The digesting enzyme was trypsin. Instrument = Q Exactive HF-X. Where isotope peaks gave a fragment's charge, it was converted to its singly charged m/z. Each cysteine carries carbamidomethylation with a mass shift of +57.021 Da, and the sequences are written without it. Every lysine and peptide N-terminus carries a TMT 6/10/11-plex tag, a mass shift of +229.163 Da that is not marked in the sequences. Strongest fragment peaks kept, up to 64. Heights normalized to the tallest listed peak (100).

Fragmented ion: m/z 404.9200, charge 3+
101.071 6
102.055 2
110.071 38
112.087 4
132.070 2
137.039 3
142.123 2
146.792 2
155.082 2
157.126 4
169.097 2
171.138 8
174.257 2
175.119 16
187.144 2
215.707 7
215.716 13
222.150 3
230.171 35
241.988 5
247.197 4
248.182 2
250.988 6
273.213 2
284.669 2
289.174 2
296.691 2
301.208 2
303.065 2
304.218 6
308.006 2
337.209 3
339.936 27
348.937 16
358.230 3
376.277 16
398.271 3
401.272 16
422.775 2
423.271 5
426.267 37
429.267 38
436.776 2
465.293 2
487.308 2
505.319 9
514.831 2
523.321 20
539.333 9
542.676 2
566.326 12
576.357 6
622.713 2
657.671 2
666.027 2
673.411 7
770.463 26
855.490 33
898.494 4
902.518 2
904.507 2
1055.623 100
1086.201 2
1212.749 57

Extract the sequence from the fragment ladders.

With m/z 404.9200 and charge 3+, the precursor has a neutral mass of 1211.738 Da.

Start at 19.018 (water plus a proton) and follow the y series from the C-terminus:
y1 376.277: +357.259 = K(+229.16)
y2 505.319: +129.042 = E
y3 576.357: +71.038 = A
y4 673.411: +97.054 = P
y5 770.463: +97.052 = P
From: last y ion; to: whole peptide (MH+); difference: 442.28 = a gap consistent with G + R, or N + V, after taking off the terminal +229.16

The steps fix [gap 442.28]PPAEK, where a mass stands for residues that they leave open.

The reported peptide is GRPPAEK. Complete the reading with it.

442.28 Da is [TMT6plex]-GR, whose residues add up to 442.286.
The peptide's calculated mass is 1211.739 Da.

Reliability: very high, 99%
Fragment matches: 376.277: y1, 505.319: y2, 576.357: y3, 673.411: y4, 337.209: y4^2, 770.463: y5, 222.150: b2^2, 487.308: y2-18, 426.267: b2-17, 523.321: b3-17, 1212.749: p, 102.055: immonium E, 112.087: immonium R-17, 230.171: cleaved tag